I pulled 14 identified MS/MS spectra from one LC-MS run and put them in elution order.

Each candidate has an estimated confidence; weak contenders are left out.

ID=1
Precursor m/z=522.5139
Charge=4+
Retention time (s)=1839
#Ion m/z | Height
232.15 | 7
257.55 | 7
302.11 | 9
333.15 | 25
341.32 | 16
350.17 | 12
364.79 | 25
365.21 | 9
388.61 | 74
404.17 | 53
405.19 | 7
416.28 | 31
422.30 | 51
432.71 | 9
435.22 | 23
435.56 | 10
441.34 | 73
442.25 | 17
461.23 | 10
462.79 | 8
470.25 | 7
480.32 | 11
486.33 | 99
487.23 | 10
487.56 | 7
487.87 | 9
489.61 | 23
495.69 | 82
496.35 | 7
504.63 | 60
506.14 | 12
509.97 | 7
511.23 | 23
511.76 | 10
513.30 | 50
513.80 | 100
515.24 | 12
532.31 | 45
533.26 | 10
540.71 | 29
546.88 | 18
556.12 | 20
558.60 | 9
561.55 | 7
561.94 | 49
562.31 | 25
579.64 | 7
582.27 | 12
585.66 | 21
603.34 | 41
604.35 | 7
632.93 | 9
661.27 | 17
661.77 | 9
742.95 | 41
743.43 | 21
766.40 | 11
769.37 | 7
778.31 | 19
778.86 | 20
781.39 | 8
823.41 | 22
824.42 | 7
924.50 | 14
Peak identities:
232.15: y2
333.15: y3
404.17: y4
532.31: y5
603.34: y6
766.40: y7
823.41: y8
924.50: y9
462.79: y9^2
350.17: b3^2
511.23: b7^2
546.88: b8^2
582.27: b9^2
388.61: b9^3
632.93: b10^2
422.30: b10^3
661.27: b11^2
441.34: b11^3
742.95: b12^2
495.69: b12^3
778.86: b13^2
561.94: b14^3
515.24: y5-NH3
769.37: b13-H2O^2
405.19: y4 isotope
533.26: y5 isotope
604.35: y6 isotope
824.42: y8 isotope
Ranked matches:
1. (+304.21)-HEQGAGHAATGYAQATGR (confident)
Matched intensity: 50%; Bonds covered: 11 of 17; Protein match: Acetolactate synthase (KY5_5671, A0A291QG58); Taxon: Streptomyces formicae; Neutral mass: 2086.026 Da

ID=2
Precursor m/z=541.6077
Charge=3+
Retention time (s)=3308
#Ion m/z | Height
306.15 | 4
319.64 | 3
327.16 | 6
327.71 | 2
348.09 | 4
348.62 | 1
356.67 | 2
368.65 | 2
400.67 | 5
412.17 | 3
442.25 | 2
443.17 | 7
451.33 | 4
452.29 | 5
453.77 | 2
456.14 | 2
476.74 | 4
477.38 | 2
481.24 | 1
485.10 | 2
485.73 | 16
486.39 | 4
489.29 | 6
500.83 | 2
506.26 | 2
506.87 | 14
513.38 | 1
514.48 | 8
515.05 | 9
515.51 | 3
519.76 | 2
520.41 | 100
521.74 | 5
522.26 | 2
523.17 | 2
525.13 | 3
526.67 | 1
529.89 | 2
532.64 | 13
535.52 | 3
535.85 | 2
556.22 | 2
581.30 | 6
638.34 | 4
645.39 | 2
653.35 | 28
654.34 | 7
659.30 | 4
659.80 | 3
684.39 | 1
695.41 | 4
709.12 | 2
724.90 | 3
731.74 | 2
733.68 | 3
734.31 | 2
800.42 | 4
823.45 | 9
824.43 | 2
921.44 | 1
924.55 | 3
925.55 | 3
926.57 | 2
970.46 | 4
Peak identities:
306.15: y2
443.17: y3
653.35: y5
327.16: y5^2
800.42: y6
400.67: y6^2
521.74: y9^2
452.29: b1
581.30: b2
638.34: b3
695.41: b4
823.45: b5
412.17: b5^2
970.46: b6
485.73: b6^2
659.30: b9^2
724.90: b10^2
654.34: y5 isotope
824.43: b5 isotope
Ranked matches:
1. (+304.21)-FEGGQM(+15.99)PLHMR (confident)
Matched intensity: 35%; Bonds covered: 9 of 10; Protein match: Large ribosomal subunit protein uL15 (rplO, A0A291QDY6); Taxon: Streptomyces formicae; Neutral mass: 1621.801 Da

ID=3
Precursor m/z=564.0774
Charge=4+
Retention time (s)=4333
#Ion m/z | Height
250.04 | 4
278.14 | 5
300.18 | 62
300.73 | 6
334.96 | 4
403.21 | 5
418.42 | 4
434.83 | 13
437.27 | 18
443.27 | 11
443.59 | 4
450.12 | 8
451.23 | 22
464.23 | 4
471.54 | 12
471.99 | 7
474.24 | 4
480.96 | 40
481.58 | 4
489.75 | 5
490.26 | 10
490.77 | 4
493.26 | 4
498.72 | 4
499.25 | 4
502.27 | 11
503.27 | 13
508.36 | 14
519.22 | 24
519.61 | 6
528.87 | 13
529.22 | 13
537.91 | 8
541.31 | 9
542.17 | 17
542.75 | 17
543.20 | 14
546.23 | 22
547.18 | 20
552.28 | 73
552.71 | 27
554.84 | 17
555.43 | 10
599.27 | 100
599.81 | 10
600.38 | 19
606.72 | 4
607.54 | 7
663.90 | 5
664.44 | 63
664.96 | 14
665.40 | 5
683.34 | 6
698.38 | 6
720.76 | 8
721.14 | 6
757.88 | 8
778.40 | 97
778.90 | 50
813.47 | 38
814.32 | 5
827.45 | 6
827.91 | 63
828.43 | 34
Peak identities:
403.21: y3
502.27: y4
599.27: y5
300.18: y5^2
698.38: y6
813.47: y7
546.23: y15^3
418.42: b1
437.27: b5^2
542.75: b8^2
664.44: b10^2
721.14: b11^2
778.40: b12^2
827.91: b13^2
814.32: y7 isotope
Ranked matches:
1. (+304.21)-LVTVRPGGQDIDVPVEVR (confident)
Matched intensity: 45%; Bonds covered: 10 of 17; Protein match: Putative secreted protein (KY5_0310c, A0A291Q1F6); Taxon: Streptomyces formicae; Neutral mass: 2252.280 Da

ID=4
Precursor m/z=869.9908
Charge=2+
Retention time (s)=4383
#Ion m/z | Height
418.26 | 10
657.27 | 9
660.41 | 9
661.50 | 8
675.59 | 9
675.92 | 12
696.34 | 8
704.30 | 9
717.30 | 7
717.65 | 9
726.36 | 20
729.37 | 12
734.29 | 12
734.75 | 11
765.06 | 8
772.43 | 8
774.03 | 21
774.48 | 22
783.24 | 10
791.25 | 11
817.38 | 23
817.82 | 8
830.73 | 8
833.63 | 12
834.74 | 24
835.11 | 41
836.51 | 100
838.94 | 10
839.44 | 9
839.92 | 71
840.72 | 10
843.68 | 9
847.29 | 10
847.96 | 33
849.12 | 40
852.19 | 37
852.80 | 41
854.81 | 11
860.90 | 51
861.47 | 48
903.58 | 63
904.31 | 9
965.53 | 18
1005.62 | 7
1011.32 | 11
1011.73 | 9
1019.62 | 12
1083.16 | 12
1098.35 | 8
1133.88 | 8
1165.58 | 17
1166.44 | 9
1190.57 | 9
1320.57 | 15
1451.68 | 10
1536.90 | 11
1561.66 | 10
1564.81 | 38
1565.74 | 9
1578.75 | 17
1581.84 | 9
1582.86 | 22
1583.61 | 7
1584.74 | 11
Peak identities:
660.41: y6
774.48: y7
903.58: y8
1165.58: y10
418.26: b1
836.51: b4
965.53: b5
675.92: b9^2
1451.68: b10
726.36: b10^2
1564.81: b11
717.30: b10-H2O^2
1536.90: a11
860.90: prec-H2O^2
1166.44: y10 isotope
1565.74: b11 isotope
Ranked matches:
1. (+304.21)-IRFDENSLATLR (confident)
Matched intensity: 35%; Bonds covered: 8 of 11; Protein match: Aminopeptidase N (KY5_2765, A0A291Q8I6); Taxon: Streptomyces formicae; Neutral mass: 1737.967 Da

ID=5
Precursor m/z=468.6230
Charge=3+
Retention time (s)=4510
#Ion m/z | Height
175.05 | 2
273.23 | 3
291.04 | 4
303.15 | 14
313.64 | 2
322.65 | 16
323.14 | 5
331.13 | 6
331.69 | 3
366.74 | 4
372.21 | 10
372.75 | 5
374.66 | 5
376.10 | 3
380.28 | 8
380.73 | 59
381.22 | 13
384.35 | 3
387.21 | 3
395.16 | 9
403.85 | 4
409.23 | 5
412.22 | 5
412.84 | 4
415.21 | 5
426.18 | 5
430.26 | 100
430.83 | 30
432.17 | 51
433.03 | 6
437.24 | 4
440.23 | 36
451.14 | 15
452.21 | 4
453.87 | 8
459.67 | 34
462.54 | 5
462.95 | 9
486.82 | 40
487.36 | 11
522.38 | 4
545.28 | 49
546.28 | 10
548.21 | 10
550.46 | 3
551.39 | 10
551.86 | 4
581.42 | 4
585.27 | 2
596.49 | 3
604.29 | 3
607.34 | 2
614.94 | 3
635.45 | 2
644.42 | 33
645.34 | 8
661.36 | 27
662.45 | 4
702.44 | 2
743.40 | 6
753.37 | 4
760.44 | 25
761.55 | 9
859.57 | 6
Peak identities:
175.05: y1
303.15: y2
432.17: y3
545.28: y4
644.42: y5
322.65: y5^2
743.40: y6
372.21: y6^2
548.21: b3
661.36: b4
760.44: b5
380.73: b5^2
859.57: b6
430.26: b6^2
486.82: b7^2
551.39: b8^2
462.95: prec-H2O^3
433.03: y3 isotope
546.28: y4 isotope
645.34: y5 isotope
662.45: b4 isotope
761.55: b5 isotope
Ranked matches:
1. (+304.21)-ATALVVLEQR (confident)
Matched intensity: 64%; Bonds covered: 7 of 9; Protein match: Putative integral membrane ATPase (KY5_3620, A0A291QAQ9); Taxon: Streptomyces formicae; Neutral mass: 1402.847 Da

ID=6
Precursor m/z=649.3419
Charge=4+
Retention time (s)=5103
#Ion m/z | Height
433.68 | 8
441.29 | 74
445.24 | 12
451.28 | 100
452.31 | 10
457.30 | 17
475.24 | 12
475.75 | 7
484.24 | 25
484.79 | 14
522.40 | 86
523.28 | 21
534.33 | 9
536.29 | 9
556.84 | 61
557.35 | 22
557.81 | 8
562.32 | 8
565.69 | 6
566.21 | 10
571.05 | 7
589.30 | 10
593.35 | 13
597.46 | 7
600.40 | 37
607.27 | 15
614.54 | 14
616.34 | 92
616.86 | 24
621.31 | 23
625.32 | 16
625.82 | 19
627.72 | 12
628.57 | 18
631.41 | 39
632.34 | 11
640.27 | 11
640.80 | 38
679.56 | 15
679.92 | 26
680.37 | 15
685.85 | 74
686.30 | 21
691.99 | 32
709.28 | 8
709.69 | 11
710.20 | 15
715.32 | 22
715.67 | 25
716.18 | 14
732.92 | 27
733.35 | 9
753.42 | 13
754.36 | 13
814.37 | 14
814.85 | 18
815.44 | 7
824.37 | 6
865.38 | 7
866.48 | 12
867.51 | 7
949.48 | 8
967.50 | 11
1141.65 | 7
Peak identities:
451.28: y1
522.40: y2
593.35: y3
625.82: y9^2
732.92: y11^2
814.85: y12^2
865.38: y13^2
753.42: b4
866.48: b5
967.50: b6
949.48: b6-H2O
616.34: b8^2 or y9-H2O^2
452.31: y1 isotope
523.28: y2 isotope
867.51: b5 isotope
Ranked matches:
1. (+304.21)-DGFELTYTNPLSEETAAK(+304.21) (probable)
Matched intensity: 33%; Bonds covered: 8 of 17; Protein match: Putative large multi-functional protein (KY5_0679, A0A291Q2I4); Taxon: Streptomyces formicae; Neutral mass: 2593.338 Da

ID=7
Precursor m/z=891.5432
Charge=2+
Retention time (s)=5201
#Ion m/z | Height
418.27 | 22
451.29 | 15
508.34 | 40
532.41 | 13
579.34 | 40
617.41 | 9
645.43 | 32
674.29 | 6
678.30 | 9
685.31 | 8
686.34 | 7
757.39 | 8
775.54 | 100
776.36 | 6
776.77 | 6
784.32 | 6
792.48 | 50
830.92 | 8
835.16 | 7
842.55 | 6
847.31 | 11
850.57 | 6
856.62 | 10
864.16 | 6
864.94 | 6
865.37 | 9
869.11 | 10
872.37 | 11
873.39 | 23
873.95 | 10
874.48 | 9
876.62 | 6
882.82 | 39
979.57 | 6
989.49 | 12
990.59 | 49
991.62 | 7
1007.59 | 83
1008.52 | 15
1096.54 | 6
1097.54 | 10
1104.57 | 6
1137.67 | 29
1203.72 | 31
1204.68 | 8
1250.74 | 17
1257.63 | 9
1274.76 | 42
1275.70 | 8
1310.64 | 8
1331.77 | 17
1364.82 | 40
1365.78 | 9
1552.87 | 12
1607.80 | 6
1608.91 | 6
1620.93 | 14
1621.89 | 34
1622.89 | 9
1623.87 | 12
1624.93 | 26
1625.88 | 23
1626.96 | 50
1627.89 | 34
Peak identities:
451.29: y1
508.34: y2
579.34: y3
678.30: y4
775.54: y5
990.59: y7
1137.67: y8
1250.74: y9
1364.82: y10
418.27: b1
532.41: b2
645.43: b3
792.48: b4
1007.59: b6
1104.57: b7
1203.72: b8
1274.76: b9
1331.77: b10
876.62: b5-NH3
989.49: b6-H2O
1257.63: b9-NH3
617.41: a3
979.57: a6
882.82: prec-H2O^2
776.36: y5 isotope
991.62: y7 isotope
1008.52: b6 isotope
1204.68: b8 isotope
1275.70: b9 isotope
1365.78: y10 isotope
Ranked matches:
1. (+304.21)-LNLFTNPVAGK(+304.21) (confident)
Matched intensity: 65%; Bonds covered: 9 of 10; Protein match: 4-carboxymuconolactone decarboxylase domain/alkylhydroperoxidase AhpD family core domain protein (KY5_3316c, A0A291QA64); Taxon: Streptomyces formicae; Neutral mass: 1781.072 Da

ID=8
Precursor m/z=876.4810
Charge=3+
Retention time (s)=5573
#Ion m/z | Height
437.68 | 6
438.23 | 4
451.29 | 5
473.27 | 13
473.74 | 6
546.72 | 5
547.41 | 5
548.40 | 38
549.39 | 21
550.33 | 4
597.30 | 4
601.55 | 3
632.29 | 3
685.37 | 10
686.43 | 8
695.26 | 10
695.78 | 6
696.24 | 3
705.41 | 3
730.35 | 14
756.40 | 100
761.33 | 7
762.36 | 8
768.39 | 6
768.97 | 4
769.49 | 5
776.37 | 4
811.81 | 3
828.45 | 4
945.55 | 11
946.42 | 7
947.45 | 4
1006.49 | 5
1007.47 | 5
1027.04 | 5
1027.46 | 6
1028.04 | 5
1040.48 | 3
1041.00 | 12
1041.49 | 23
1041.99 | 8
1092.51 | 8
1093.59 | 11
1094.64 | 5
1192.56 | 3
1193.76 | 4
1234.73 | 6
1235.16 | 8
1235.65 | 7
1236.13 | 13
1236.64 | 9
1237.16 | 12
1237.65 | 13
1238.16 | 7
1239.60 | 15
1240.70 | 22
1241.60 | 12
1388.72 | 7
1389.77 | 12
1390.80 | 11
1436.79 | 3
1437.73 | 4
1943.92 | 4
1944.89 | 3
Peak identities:
451.29: y1
548.40: y2
685.37: y3
756.40: y4
1006.49: y6
1192.56: y7
1388.72: y9
695.26: y9^2
768.39: y10^2
632.29: b3
761.33: b4
945.55: b6
473.27: b6^2
1092.51: b7
1239.60: b8
1041.00: b15^2
946.42: b6 isotope
Ranked matches:
1. (+304.21)-QAQELAFFPVWSYAHPK(+304.21) (confident)
Matched intensity: 43%; Bonds covered: 11 of 16; Protein match: Omega-amino acid--pyruvate aminotransferase (KY5_5809c, A0A291QH32); Taxon: Streptomyces formicae; Neutral mass: 2626.421 Da

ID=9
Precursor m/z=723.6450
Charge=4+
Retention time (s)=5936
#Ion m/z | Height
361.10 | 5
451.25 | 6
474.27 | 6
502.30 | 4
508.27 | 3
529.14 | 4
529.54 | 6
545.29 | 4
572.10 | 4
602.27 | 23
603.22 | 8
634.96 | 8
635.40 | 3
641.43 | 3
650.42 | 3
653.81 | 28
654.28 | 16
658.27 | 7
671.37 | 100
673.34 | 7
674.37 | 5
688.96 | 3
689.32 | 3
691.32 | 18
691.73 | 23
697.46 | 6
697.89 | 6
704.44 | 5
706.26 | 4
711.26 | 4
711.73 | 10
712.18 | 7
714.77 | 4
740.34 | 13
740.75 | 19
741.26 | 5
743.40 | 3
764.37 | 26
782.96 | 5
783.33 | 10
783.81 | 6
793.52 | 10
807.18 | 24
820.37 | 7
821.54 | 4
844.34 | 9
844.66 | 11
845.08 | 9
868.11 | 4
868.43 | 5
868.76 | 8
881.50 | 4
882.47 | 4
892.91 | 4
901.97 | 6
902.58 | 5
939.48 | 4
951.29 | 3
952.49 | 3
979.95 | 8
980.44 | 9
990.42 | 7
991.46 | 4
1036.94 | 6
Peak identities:
361.10: y3
474.27: y4
602.27: y6
673.34: y7
820.37: y8
990.42: y10
653.81: y13^2
793.52: b9^2
901.97: b11^2
980.44: b13^2
881.50: a3
603.22: y6 isotope
821.54: y8 isotope
991.46: y10 isotope
Ranked matches:
1. (+304.21)-K(+304.21)GDTALDLYC(+57.02)GVGLFAGALADR (confident)
Matched intensity: 22%; Bonds covered: 9 of 21; Protein match: RNA methyltransferase, TrmA family (KY5_6029, A0A291QHQ1); Taxon: Streptomyces formicae; Neutral mass: 2890.551 Da

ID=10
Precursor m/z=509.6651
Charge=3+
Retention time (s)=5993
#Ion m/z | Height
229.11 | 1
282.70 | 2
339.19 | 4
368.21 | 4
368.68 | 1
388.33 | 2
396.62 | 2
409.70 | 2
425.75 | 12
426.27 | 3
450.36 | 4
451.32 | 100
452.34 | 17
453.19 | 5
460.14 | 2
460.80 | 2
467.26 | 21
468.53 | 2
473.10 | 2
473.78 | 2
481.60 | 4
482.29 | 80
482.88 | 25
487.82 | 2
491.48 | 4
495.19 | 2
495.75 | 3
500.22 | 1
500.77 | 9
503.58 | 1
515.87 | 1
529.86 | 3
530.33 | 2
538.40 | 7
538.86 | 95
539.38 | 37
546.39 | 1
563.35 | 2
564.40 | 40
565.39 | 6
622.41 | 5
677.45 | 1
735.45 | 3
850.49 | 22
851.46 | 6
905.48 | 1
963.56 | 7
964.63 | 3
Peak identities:
451.32: y1
564.40: y2
282.70: y2^2
538.40: y7^2
622.41: b3
735.45: b4
368.21: b4^2
850.49: b5
425.75: b5^2
963.56: b6
482.29: b6^2
565.39: y2 isotope
851.46: b5 isotope
964.63: b6 isotope
Ranked matches:
1. (+304.21)-FVALDLLK(+304.21) (confident)
Matched intensity: 53%; Bonds covered: 6 of 7; Neutral mass: 1525.973 Da

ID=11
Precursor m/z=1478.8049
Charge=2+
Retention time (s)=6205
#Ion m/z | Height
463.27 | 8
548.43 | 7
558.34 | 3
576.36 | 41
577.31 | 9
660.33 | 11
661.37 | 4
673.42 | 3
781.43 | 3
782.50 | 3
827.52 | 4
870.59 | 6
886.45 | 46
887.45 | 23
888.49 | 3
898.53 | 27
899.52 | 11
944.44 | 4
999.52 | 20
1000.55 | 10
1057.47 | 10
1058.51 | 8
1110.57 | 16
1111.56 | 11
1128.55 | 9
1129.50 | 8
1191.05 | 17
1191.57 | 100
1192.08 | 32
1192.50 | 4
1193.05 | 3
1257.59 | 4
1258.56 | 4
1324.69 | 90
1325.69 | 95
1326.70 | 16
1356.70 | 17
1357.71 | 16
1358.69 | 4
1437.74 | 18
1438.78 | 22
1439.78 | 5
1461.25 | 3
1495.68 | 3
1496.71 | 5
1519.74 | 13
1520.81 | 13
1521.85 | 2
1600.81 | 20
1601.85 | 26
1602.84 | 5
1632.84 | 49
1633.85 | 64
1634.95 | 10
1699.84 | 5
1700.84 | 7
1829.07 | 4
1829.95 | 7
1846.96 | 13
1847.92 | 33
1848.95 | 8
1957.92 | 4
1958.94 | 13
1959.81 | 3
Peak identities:
660.33: y6
886.45: y8
999.52: y9
1128.55: y10
1324.69: y12
1437.74: y13
1600.81: y14
1699.84: y15
1846.96: y16
1191.57: y22^2
463.27: b2
576.36: b3
673.42: b4
827.52: b6
898.53: b7
1110.57: b9
1257.59: b10
1356.70: b11
1519.74: b12
1632.84: b13
1829.07: b15
1957.92: b16
1829.95: y16-NH3
558.34: b3-H2O
548.43: a3
870.59: a7
577.31: b3 isotope
661.37: y6 isotope
887.45: y8 isotope
899.52: b7 isotope
1000.55: y9 isotope
1129.50: y10 isotope
1258.56: b10 isotope
1357.71: b11 isotope
1520.81: b12 isotope
Ranked matches:
1. (+304.21)-GTLPPGAPDFVYLPVEIPEGVSELR (confident)
Matched intensity: 60%; Bonds covered: 14 of 24; Protein match: Putative secreted protein (KY5_3505, A0A291QAL8); Taxon: Streptomyces formicae; Neutral mass: 2955.595 Da

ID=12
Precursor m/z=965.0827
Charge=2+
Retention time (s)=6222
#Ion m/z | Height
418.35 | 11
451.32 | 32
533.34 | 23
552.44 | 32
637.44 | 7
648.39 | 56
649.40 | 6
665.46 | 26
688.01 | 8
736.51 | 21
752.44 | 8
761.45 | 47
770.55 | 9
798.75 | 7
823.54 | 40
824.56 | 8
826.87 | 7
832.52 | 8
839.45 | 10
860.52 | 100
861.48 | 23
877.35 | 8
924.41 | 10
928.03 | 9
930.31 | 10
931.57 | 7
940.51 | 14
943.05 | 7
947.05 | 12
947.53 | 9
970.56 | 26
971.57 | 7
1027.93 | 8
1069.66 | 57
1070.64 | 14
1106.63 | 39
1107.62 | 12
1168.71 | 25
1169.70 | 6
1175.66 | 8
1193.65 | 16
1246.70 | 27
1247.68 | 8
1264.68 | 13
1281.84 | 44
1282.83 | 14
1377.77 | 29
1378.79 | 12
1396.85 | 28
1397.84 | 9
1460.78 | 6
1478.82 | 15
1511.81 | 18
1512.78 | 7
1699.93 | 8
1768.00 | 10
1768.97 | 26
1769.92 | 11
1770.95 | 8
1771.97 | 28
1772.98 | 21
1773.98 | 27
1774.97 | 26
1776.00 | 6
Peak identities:
451.32: y1
552.44: y2
665.46: y3
736.51: y4
823.54: y5
970.56: y6
1069.66: y7
1168.71: y8
1281.84: y9
1396.85: y10
1511.81: y11
418.35: b1
533.34: b2
648.39: b3
761.45: b4
860.52: b5
1106.63: b7
1193.65: b8
1264.68: b9
1377.77: b10
1478.82: b11
1175.66: b8-H2O
1246.70: b9-H2O
1460.78: b11-H2O
832.52: a5
931.57: a6
649.40: b3 isotope
824.56: y5 isotope
861.48: b5 isotope
971.57: y6 isotope
1070.64: y7 isotope
1107.62: b7 isotope
1169.70: y8 isotope
1247.68: b9-H2O isotope
1282.83: y9 isotope
1397.84: y10 isotope
1512.78: y11 isotope
Ranked matches:
1. (+304.21)-LDDLVVFSALTK(+304.21) (confident)
Matched intensity: 72%; Bonds covered: 11 of 11; Protein match: Chaperone protein ClpB (clpB, A0A291QCB4); Taxon: Streptomyces formicae; Neutral mass: 1928.151 Da

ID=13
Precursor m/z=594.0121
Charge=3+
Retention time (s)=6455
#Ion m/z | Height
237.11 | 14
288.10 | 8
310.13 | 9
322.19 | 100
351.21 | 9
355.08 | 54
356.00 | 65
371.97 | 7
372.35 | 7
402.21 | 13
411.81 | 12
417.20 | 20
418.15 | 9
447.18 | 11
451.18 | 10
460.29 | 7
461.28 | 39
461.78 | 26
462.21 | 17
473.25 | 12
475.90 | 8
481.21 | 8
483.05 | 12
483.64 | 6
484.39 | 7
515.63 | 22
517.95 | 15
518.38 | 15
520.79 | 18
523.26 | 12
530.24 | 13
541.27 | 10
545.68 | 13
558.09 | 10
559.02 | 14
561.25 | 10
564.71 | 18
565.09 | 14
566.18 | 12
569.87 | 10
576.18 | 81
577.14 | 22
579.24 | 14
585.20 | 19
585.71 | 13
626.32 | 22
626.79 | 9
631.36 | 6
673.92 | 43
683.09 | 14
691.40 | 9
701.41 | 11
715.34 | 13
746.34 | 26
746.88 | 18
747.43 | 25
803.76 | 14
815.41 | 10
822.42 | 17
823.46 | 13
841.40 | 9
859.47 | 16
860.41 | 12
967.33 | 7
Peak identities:
288.10: y2
417.20: y3
530.24: y4
631.36: y5
746.34: y6
859.47: y7
691.40: b4
822.42: b5
461.28: b6^2
517.95: b7^2
626.32: b9^2
746.88: b11^2
Ranked matches:
1. (+304.21)-TTLAMVLDTLEIR (probable)
Matched intensity: 18%; Bonds covered: 8 of 12; Protein match: DNA polymerase I (polA, A0A291Q672); Taxon: Streptomyces formicae; Neutral mass: 1779.014 Da

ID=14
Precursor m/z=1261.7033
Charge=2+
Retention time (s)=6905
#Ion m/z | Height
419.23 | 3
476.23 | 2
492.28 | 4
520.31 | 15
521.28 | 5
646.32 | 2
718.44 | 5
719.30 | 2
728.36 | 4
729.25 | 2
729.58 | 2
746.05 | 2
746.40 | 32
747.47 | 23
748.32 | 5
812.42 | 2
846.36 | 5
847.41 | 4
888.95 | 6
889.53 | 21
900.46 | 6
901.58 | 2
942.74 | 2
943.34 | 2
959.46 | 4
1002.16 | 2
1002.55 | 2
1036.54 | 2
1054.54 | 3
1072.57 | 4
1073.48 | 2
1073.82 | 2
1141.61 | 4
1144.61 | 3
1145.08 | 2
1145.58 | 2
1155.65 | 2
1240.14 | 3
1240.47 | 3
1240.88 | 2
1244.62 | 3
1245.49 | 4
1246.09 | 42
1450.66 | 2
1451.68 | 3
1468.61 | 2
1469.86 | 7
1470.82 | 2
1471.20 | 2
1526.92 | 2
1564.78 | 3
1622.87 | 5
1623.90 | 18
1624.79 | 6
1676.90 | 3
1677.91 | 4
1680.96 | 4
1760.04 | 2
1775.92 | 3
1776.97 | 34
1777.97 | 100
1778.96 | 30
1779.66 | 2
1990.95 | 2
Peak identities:
646.32: y6
846.36: y8
959.46: y9
1072.57: y10
1622.87: y16
1776.97: y18
888.95: y18^2
419.23: b2
520.31: b3
746.40: b5
900.46: b7
1054.54: b9
1450.66: b13
1676.90: b15
1775.92: b16
1760.04: y18-NH3
728.36: b5-H2O
1036.54: b9-H2O
492.28: a3
718.44: a5
521.28: b3 isotope
729.25: b5-H2O isotope
901.58: b7 isotope
1073.48: y10 isotope
Ranked matches:
1. (+304.21)-GGTPEPGPGPDLALLVTMVLAGR (probable)
Matched intensity: 32%; Bonds covered: 10 of 22; Protein match: Spectinomycin 9-O-adenylyltransferase (KY5_0260c, A0A291Q1A5); Taxon: Streptomyces formicae; Neutral mass: 2521.392 Da

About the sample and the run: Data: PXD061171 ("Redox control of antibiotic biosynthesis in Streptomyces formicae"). Taxon: Streptomyces formicae. Sample details: material: whole-cell biomass; medium: SFM agar; time: 5 days growth. Enzyme used for proteolysis: trypsin. Fragmentation was carried out by CID, with Orbitrap Eclipse as the instrument. Fragment tolerance: 0.5 m/z.